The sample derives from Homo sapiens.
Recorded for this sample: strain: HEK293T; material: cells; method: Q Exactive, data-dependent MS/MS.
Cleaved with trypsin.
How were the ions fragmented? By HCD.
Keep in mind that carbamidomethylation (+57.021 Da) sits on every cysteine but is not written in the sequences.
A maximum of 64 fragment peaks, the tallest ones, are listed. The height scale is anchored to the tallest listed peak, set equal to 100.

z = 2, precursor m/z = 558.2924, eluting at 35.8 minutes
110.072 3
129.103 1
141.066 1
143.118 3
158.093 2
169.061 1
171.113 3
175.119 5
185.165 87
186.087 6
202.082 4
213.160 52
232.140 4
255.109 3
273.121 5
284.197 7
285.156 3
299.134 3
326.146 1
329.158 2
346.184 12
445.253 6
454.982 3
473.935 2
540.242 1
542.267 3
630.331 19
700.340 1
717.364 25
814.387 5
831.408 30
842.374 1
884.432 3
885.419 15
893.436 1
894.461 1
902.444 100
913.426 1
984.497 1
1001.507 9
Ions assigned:
175.119: y1
232.140: y2
346.184: y3
445.253: y4
630.331: y6
717.364: y7
831.408: y8
902.444: y9
1001.507: y10
213.160: b2
284.197: b3
158.093: y1-NH3
329.158: y3-NH3
542.267: y5-NH3
700.340: y7-NH3
814.387: y8-NH3
884.432: y9-H2O
885.419: y9-NH3
185.165: a2
143.118: internal VA-CO
171.113: internal VA
186.087: internal AN
202.082: internal NS
255.109: internal ANS-H2O
273.121: internal ANS
285.156: internal VAN
Peptide candidates: {"IVANSANVNGR with an M+1 precursor": "highly likely"}
Mods: none
Elemental formula: C45H79N17O16
Calculated mass: 1113.5891 Da
Matched intensity: 95%
Cleavages seen: 9 of 10
Taxon: Homo sapiens
Order not fixed by the main ion series: A6-N7